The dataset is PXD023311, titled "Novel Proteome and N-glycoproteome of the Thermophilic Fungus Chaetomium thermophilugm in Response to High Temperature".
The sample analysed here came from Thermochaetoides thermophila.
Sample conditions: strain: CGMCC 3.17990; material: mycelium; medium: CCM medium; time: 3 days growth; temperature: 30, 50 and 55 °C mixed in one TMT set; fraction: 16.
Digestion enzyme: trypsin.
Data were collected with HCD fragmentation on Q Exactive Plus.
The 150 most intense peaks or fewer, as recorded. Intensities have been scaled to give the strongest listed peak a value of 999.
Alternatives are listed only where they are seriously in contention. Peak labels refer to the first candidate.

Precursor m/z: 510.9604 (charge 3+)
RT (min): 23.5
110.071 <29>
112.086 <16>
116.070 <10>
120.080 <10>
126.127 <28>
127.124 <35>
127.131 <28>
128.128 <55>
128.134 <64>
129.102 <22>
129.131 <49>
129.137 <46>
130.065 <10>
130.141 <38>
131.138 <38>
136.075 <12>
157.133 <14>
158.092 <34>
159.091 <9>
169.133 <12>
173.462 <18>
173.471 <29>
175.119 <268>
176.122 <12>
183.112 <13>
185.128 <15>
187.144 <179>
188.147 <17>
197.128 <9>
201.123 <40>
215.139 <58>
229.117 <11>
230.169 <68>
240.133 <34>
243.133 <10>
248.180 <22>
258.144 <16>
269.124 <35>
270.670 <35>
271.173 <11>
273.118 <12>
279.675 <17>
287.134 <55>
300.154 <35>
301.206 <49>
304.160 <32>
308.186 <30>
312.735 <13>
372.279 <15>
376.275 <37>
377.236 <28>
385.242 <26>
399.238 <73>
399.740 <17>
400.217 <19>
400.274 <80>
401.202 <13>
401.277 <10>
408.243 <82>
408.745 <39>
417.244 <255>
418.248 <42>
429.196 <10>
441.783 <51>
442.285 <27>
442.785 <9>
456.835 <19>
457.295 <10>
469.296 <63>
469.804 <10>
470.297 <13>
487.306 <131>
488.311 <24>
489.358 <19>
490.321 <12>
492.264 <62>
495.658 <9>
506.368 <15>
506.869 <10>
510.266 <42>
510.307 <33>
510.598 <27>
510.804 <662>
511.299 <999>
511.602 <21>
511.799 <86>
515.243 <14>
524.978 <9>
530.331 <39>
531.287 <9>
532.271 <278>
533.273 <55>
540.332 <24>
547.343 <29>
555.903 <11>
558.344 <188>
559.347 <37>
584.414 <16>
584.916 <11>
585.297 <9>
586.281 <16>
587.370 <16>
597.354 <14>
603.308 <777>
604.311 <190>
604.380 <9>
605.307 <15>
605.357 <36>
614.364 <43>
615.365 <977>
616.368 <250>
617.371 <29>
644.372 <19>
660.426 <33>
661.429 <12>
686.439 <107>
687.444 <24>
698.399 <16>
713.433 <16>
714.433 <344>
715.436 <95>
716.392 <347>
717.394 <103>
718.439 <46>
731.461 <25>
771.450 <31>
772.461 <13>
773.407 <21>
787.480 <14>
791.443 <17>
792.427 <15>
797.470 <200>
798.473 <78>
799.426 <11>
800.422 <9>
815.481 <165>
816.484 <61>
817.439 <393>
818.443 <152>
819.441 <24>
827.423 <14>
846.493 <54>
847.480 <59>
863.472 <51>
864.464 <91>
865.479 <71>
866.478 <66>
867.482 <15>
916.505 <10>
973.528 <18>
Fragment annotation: 112.09 is imm(R-NH3), 126.13 is tag reporter, 127.12 is tag reporter, 127.13 is tag reporter, 128.13 is tag reporter, 128.13 is tag reporter, 129.13 is tag reporter, 129.14 is tag reporter, 130.14 is tag reporter, 131.14 is tag reporter, 157.13 is internal LA-CO, 158.09 is y1-NH3, 175.12 is y1, 176.12 is y1 M+1, 183.11 is internal VT-H2O, 185.13 is internal LA, 187.14 is internal TL-CO, 188.15 is internal TL-CO M+1, 197.13 is internal TL-H2O, 201.12 is internal VT, 215.14 is internal TL, 229.12 is internal DI, 230.17 is cleaved tag, 240.13 is internal VSA-H2O, 243.13 is internal IE, 258.14 is internal VSA, 287.13 is y2-NH3, 300.15 is internal LAD, 301.21 is b1, 304.16 is y2, 372.28 is a2, 385.24 is internal VTLA, 399.24 is y3-H2O, 400.22 is y3-NH3, 400.27 is b2, 401.20 is internal TLAD, 401.28 is b2 M+1, 417.24 is y3, 418.25 is y3 M+1, 429.20 is internal ADIE, 469.30 is b3-H2O, 470.30 is b3-H2O M+1, 487.31 is b3, 488.31 is b3 M+1, 515.24 is y4-NH3, 532.27 is y4, 533.27 is y4 M+1, 540.33 is b4-H2O, 558.34 is b4, 559.35 is b4 M+1, 585.30 is y5-H2O, 586.28 is y5-NH3, 587.37 is a5, 597.35 is b5-H2O, 603.31 is y5, 604.31 is y5 M+1, 615.37 is b5, 616.37 is b5 M+1, 617.37 is b5 M+2, 686.44 is a6, 687.44 is a6 M+1, 714.43 is b6, 715.44 is b6 M+1, 716.39 is y6, 717.39 is y6 M+1, 787.48 is a7, 797.47 is b7-H2O, 798.47 is b7-H2O M+1, 799.43 is y7-H2O, 815.48 is b7, 816.48 is b7 M+1, 817.44 is y7, 818.44 is y7 M+1, 819.44 is y7 M+2, 916.51 is y8, 973.53 is y9
First choice: [TMT6plex]-AVSAGVTLADIER
Confidence: 0.99
PTMs: a TMT 6/10/11-plex tag on the N-terminus; Precursor mass error: -1.5 ppm; Share of listed intensity explained: 67%; Bonds covered: 12 of 12; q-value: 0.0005; From protein: Histidine biosynthesis trifunctional protein (CTHT_0060690, G0SF38); Observed mass: 1529.859 Da